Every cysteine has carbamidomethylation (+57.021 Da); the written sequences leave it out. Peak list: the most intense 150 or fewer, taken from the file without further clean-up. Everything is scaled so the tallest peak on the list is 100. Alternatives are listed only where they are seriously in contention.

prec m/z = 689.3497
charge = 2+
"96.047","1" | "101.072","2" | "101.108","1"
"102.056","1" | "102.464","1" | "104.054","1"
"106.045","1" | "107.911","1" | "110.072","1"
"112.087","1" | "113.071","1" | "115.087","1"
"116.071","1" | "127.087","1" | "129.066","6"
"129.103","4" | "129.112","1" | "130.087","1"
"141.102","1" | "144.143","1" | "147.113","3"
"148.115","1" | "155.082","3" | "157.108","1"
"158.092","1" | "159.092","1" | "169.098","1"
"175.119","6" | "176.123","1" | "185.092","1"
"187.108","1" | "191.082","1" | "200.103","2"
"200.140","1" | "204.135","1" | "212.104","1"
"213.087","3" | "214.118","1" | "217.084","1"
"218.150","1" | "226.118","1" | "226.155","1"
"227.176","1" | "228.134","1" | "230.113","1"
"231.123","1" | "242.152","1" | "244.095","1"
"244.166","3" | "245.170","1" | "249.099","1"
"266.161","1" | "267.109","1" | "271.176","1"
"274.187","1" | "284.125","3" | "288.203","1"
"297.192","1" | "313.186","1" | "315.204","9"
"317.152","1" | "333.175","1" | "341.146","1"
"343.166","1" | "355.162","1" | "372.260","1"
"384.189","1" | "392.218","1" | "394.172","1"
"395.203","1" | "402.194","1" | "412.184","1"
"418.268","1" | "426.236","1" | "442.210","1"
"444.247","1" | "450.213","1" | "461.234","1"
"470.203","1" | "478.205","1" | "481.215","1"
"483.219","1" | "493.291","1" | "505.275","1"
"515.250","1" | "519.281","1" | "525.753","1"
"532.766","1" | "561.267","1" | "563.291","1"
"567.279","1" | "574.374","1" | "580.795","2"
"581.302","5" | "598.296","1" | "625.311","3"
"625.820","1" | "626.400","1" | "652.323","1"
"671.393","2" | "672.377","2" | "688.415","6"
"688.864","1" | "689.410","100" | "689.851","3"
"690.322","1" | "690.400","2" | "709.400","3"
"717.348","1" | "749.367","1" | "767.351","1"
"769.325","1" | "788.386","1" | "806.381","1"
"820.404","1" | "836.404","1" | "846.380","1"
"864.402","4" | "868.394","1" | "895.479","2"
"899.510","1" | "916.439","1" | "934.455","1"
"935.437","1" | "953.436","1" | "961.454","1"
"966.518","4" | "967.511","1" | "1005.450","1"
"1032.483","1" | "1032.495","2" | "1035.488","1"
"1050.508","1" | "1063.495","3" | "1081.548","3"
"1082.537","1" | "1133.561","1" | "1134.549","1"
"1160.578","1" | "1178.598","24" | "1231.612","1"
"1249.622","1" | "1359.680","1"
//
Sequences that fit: {"GAAPDAWKHEPAK": "confident"}
PTMs: none | Chemical formula: C62H92N18O18 | Calculated monoisotopic mass: 1376.6837 Da | Error: +0.8 ppm | Intensity explained: 36% | Species: Streptomyces rimosus | Neutral mass: 1376.685 Da | Residues the ladder does not order: G1-A2
Identified fragments: 101.07 a2, 101.11 Imm-K, 102.06 Imm-E, 110.07 Imm-H, 129.07 b2, 129.10 y1-H2O, 130.09 y1-NH3, 141.10 int(AP-CO), 147.11 y1, 148.12 y1 iso1, 159.09 Imm-W, 169.10 int(AP), 185.09 int(PD-CO), 200.10 b3, 200.14 y2-H2O, 213.09 int(PD), 218.15 y2, 249.10 int(HE-H2O), 266.16 int(KH), 267.11 int(HE), 284.13 int(APD), 297.19 y3-H2O, 315.20 y3, 355.16 int(AAPD), 384.19 a5, 394.17 b5-H2O, 395.20 int(KHE), 412.18 b5, 426.24 y4-H2O, 444.25 y4, 470.20 int(PDAW), 483.22 b6, 532.77 y9-NH3^2+, 563.29 y5-H2O, 580.80 y10-H2O^2+, 581.30 y5, 598.30 int(PDAWK), 652.32 y12-NH3^2+, 709.40 y6, 895.48 y7, 916.44 b9-H2O, 934.46 b9, 966.52 y8, 1063.50 b10, 1081.55 y9, 1160.58 y10-H2O, 1178.60 y10

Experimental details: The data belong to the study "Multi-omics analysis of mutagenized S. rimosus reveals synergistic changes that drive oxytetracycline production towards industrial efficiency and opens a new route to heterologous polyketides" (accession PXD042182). The sample was taken from Streptomyces rimosus subsp. rimosus. Conditions of this sample: material: cells. Peptides were produced with trypsin as the protease. Source instrument: Q Exactive HF. Fragment m/z values are singly charged equivalents where a charge could be assigned, and as recorded otherwise.